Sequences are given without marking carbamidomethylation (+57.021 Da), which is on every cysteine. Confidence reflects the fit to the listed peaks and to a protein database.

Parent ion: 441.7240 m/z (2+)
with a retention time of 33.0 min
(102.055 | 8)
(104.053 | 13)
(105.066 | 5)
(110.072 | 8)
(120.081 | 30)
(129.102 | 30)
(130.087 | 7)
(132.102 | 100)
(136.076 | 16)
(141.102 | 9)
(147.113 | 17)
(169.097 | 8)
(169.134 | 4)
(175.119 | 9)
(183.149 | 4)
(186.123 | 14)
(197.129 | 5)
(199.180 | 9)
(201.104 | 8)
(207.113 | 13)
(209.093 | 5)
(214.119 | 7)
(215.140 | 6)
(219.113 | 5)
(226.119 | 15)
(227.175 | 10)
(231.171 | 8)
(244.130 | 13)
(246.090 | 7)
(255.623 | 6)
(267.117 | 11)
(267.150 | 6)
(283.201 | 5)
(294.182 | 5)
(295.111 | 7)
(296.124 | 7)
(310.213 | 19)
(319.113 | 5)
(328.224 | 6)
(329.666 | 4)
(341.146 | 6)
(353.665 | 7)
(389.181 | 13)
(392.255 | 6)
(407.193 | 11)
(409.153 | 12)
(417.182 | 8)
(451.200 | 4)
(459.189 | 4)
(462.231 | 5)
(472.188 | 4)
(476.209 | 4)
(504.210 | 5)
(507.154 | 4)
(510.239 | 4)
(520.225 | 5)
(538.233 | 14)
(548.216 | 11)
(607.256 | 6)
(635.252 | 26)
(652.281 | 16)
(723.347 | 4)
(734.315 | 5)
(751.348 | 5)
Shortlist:
1. DKYMNVL: 95%
Mods: none
Molecular formula: C39H63N9O12S
Intensity explained: 42%
Bond coverage: 5 of 6
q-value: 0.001
Source protein: Unconventional myosin-Id (MYO1D, O94832)
Protein's organism: Homo sapiens
Measured neutral mass: 881.433 Da
Cleavage: one end was not made by the enzyme
Order not shown by the fragments: D1-K2
Explained peaks:
imm. M	104.053
y1	132.102
imm. Y	136.076
b2-H2O	226.119
y2	231.171
b2	244.130
b3-H2O	389.181
b3	407.193
internal-YMN	409.153
a4	510.239
b4-H2O	520.225
b4	538.233
b5-NH3	635.252
b5	652.281
a6	723.347
b6-NH3	734.315
b6	751.348

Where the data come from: Sample source (organism): Homo sapiens. USF2 was identified as a repressor of lysosomal genes, and this study seeks its co-repressor complex. GFP-tagged USF2 was overexpressed in HEK293T cells and pulled down with GFP-Trap beads, and the co-purified proteins were identified by LC-MS/MS. Sample conditions: strain: HEK293T; material: cells; genotype: overexpression of GFP-USF2; treatment: GFP-Trap pull-down (bait GFP-USF2); extract: GFP-Trap eluate. Digestion enzyme: trypsin. Instrument and fragmentation method: Orbitrap Exploris 240, HCD.